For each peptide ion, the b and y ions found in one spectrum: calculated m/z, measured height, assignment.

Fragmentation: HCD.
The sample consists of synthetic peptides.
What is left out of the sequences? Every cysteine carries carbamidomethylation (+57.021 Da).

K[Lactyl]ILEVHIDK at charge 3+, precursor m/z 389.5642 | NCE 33
147.113 100 y1 / 256.645 34 y4²⁺ / 262.140 57 y2 / 306.179 16 y5²⁺ / 314.207 40 b2 / 375.224 72 y3 / 396.734 3 b6²⁺ / 427.243 17 y7²⁺
427.292 18 b3 / 512.283 77 y4 / 556.334 8 b4 / 611.351 71 y5 / 655.403 3 b5 / 740.394 85 y6 / 853.478 41 y7

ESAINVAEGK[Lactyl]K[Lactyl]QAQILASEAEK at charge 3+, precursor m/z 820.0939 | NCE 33
147.113 17 y1 / 217.082 9 b2 / 276.155 11 y2 / 288.119 46 b3 / 347.193 25 y3 / 401.203 14 b4 / 476.235 15 y4 / 515.246 12 b5
563.267 50 y5 / 614.314 22 b6 / 634.304 78 y6 / 685.352 11 b7 / 694.375 3 y12²⁺ / 747.388 100 y7 / 814.394 10 b8 / 856.447 3 b15²⁺
860.472 63 y8 / 972.518 8 y17²⁺ / 988.531 48 y9 / 1059.568 74 y10 / 1071.532 13 b10 / 1187.627 43 y11 / 1271.648 3 b11 / 1387.743 27 y12
1644.880 5 y14

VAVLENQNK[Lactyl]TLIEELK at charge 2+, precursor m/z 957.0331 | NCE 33
147.113 23 y1 / 171.113 100 b2 / 260.197 34 y2 / 270.181 90 b3 / 383.265 11 b4 / 389.239 17 y3 / 512.308 4 b5 / 518.282 62 y4
626.351 5 b6 / 631.366 41 y5 / 744.450 34 y6 / 754.409 6 b7 / 845.498 53 y7 / 868.452 3 b8 / 1045.614 32 y8 / 1068.568 5 b9
1159.657 44 y9 / 1169.616 3 b10 / 1287.715 16 y10 / 1401.758 52 y11 / 1530.801 37 y12 / 1643.885 18 y13

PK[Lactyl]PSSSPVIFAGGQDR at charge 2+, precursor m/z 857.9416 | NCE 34
175.119 5 y1 / 290.146 1 y2 / 298.176 37 b2 / 475.226 1 y4 / 482.261 1 b4 / 530.283 1 y10²⁺ / 532.247 3 y5 / 603.284 4 y6
656.325 1 b6 / 709.357 3 y14²⁺ / 750.353 8 y7 / 809.415 2 y15²⁺ / 863.437 4 y8 / 962.505 2 y9 / 1059.558 22 y10 / 1146.590 7 y11
1233.622 7 y12 / 1320.654 7 y13 / 1417.707 100 y14

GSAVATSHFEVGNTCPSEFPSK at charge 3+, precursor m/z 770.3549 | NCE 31
145.061 20 b2 / 147.113 100 y1 / 216.098 49 b3 / 234.145 5 y2 / 315.166 7 b4 / 331.198 69 y3 / 386.203 3 b5 / 396.200 27 y7²⁺
476.216 2 y8²⁺ / 478.266 51 y4 / 494.230 2 b10²⁺ / 543.764 2 b11²⁺ / 572.275 14 b12²⁺ / 583.761 7 y10²⁺ / 607.309 10 y5 / 612.272 2 y11²⁺
679.820 10 b14²⁺ / 711.342 12 b8 / 791.393 85 y7 / 808.362 7 b16²⁺ / 858.410 5 b9 / 868.391 6 y15²⁺ / 951.424 12 y8 / 987.453 22 b10
1038.460 1 b20²⁺ / 1047.484 5 y19²⁺ / 1052.472 5 y9 / 1086.521 14 b11 / 1143.543 35 b12 / 1166.515 38 y10 / 1223.536 16 y11 / 1257.586 7 b13
1322.604 2 y12 / 1358.634 1 b14

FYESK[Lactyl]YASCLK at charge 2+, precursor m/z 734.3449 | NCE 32
147.113 100 y1 / 260.197 28 y2 / 311.139 97 b2 / 364.169 30 b5²⁺ / 440.182 27 b3 / 481.219 1 b7²⁺ / 514.758 6 y8²⁺ / 579.279 3 y9²⁺
661.292 11 b10²⁺ / 727.330 13 b5 / 941.476 4 y7 / 1048.462 2 b8

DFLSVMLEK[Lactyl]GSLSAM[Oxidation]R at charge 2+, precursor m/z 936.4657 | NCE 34
175.119 100 y1 / 263.103 49 b2 / 376.187 35 b3 / 680.340 26 y6 / 737.361 56 y7 / 1066.520 40 y9 / 1179.604 39 y10 / 1310.644 47 y11

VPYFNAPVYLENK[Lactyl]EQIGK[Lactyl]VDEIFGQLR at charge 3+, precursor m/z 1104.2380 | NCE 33
175.119 100 y1 / 197.128 26 b2 / 473.283 18 y4 / 620.352 41 y5 / 804.409 18 b13²⁺ / 862.478 22 y7 / 977.505 59 y8 / 1076.573 32 y9
1289.639 18 b21²⁺ / 1293.651 22 b11 / 1333.711 81 y11

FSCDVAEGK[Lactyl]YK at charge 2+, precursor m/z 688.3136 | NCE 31
147.113 47 y1 / 235.108 31 b2 / 310.176 25 y2 / 433.735 2 y7²⁺ / 510.292 19 y3 / 567.314 31 y4 / 696.356 45 y5 / 767.393 100 y6
866.462 34 y7 / 981.489 33 y8